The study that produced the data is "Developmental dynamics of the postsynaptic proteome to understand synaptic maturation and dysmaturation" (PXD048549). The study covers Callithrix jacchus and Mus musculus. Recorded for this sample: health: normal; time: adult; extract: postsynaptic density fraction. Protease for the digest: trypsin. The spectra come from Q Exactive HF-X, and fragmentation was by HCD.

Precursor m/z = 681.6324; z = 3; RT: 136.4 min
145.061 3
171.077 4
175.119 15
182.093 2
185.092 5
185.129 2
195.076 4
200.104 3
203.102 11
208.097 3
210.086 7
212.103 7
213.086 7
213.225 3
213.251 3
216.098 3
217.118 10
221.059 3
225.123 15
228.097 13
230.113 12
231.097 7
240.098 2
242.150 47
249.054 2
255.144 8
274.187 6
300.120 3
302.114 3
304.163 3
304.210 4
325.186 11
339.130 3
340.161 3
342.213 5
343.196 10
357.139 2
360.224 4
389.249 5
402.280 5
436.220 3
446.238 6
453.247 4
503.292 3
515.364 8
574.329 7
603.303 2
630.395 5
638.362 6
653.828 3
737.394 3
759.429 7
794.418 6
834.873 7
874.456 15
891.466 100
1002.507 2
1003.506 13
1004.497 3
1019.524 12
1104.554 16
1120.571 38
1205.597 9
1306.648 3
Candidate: GSTESC(+58.01)NTTTEDEDLKVR (0.99)
Modified residues: carboxymethylation on C6
Molecular formula: C79H131N23O38S
Monoisotopic mass: 2041.8746 Da
Intensity explained: 24%
Backbone bonds with an ion: 13 of 17
Peak annotations: 145.061 (b_2), 175.119 (y_1), 228.097 (b_3-H2O), 274.187 (y_2), 357.139 (b_4-H2O), 402.280 (y_3), 515.364 (y_4), 603.303 (y_10^2), 630.395 (y_5), 653.828 (y_11^2), 759.429 (y_6), 834.873 (y_14^2), 874.456 (y_7), 1003.506 (y_8), 1104.554 (y_9), 1205.597 (y_10), 1306.648 (y_11)
Probable second peptide in the scan: IQTQPGYANTLR (2+), giving 242.150 (b_2), 343.196 (b_3), 389.249 (y_3), 503.292 (y_4), 574.329 (y_5), 737.394 (y_6), 794.418 (y_7), 891.466 (y_8), 1019.524 (y_9), 1120.571 (y_10)